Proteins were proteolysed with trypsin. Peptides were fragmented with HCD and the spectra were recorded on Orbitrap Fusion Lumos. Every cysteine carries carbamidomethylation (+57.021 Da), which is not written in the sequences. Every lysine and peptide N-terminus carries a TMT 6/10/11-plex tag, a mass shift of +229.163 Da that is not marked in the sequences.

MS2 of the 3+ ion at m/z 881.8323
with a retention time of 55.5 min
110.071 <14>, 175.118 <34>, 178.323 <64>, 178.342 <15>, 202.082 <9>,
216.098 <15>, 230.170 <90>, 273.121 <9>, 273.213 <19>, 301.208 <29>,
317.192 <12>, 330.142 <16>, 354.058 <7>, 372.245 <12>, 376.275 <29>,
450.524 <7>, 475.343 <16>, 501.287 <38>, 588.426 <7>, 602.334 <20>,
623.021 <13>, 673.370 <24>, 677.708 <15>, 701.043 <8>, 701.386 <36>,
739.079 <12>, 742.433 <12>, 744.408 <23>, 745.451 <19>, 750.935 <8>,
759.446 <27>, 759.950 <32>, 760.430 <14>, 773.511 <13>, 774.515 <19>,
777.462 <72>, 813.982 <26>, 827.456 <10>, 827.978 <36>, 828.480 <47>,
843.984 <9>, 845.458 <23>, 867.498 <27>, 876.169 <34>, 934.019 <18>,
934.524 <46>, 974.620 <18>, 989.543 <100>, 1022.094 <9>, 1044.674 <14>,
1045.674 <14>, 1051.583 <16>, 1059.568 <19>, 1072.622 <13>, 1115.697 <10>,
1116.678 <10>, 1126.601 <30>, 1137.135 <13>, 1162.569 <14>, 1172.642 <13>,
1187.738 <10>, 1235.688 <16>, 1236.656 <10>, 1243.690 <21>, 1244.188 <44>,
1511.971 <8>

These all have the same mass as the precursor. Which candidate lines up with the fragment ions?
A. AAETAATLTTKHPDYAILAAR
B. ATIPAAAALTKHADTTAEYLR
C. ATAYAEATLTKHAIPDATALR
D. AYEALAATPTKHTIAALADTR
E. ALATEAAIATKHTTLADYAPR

Option: A; peptide: AAETAATLTTKHPDYAILAAR.

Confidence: 0.99
Assigned peaks:
110.07,immonium H
175.12,y(1)
230.17,whole tag
273.21,a(1)
301.21,b(1)
317.19,y(3)
372.25,b(2)
501.29,b(3)
602.33,b(4)
673.37,b(5)
742.43,y(11)^2
744.41,b(6)
750.94,b(11)-NH3^2
759.45,b(11)^2
759.95,b(11)^2 13C
760.43,y(7)-NH3
777.46,y(7)
827.98,b(12)^2
828.48,b(12)^2 13C
845.46,b(7)
867.50,b(13)-H2O^2
934.02,b(14)^2
989.54,y(9)
1126.60,y(10)